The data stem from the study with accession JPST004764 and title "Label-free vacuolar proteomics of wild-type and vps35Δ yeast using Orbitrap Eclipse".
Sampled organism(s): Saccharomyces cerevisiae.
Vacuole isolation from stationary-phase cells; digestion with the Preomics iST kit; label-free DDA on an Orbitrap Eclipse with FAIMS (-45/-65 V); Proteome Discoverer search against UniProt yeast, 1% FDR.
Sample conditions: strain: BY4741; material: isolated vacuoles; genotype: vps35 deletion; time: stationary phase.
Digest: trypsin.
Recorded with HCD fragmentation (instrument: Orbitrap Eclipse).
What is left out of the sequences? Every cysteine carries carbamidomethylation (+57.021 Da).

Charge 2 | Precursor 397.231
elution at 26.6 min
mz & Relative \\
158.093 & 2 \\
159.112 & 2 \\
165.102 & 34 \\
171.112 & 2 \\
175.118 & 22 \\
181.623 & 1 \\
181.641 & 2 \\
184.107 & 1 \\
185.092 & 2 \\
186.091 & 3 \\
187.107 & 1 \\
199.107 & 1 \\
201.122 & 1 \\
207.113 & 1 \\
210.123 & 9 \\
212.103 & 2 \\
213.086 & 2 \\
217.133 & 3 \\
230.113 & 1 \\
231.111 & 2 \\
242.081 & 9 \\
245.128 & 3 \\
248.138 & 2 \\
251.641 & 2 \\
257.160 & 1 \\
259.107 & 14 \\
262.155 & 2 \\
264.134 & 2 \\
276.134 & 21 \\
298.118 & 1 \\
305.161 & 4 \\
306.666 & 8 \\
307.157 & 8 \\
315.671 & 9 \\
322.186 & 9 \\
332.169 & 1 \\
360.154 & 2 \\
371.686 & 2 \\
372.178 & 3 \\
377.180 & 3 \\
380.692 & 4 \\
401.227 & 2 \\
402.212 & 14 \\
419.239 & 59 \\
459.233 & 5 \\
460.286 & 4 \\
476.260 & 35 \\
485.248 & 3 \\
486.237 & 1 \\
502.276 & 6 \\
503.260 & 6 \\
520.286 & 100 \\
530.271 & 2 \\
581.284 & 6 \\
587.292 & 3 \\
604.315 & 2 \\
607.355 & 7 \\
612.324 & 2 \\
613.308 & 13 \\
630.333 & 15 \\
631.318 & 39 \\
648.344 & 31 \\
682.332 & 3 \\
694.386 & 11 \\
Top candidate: VSFSVVR, near certain
Modified residues: none | Elemental formula: C36H60N10O10 | Calculated mass: 792.4494 Da | Source protein: Dipeptidyl aminopeptidase B (DAP2, P18962) | Residues: 72-78 | Precursor neutral mass: 792.447 Da | Residues the ladder does not order: S4-V6
Fragment annotation:
mz,ion
158.093,y1-NH3
159.112,a2
175.118,y1
187.107,b2
257.160,y2-NH3
460.286,y4
607.355,y5
694.386,y6